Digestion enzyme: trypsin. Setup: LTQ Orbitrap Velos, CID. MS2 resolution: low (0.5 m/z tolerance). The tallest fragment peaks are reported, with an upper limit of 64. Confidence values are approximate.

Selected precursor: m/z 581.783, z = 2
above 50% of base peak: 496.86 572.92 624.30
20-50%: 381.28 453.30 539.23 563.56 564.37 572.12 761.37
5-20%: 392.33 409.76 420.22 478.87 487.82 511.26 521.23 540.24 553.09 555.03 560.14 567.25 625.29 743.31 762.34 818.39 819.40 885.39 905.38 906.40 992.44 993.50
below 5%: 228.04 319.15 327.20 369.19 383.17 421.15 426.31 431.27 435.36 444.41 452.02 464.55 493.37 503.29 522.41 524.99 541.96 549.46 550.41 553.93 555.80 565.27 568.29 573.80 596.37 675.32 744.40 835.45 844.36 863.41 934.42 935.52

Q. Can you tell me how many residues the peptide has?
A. Its length is 12 residues.

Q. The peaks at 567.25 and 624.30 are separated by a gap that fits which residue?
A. Observed difference: 57.05. Matching residue: glycine (G). Residue mass: 57.02.

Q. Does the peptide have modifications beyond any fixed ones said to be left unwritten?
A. None to report.

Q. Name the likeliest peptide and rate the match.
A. GLSSGHGFTSGR
Match probability: 99%

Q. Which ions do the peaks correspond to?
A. precursor-H2O²⁺ 572.92, y10²⁺ 496.86, y6 624.30, y9²⁺ 453.30, b6 539.23, y7²⁺ 381.28, y7 761.37, y10-H2O²⁺ 487.82, y8 818.39, y6 M+1 625.29, y5 567.25, y4 420.22, y10 992.44, y7 M+1 762.34, y9 905.38, a6 511.26, y8²⁺ 409.76, b8 743.31, b6-H2O 521.23, y8 M+1 819.40, b6 M+1 540.24, y9 M+1 906.40, y10 M+1 993.50, y3 319.15, b7 596.37, b4-H2O 327.20, b9 844.36, y4 M+1 421.15, b6-H2O M+1 522.41

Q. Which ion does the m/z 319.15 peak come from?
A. m/z: 319.15 | Ion: y3 | Description: the last 3 residues (SGR), charge 1+

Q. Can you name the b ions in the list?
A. b6, b7, b8 and b9.

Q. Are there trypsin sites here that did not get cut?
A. None present.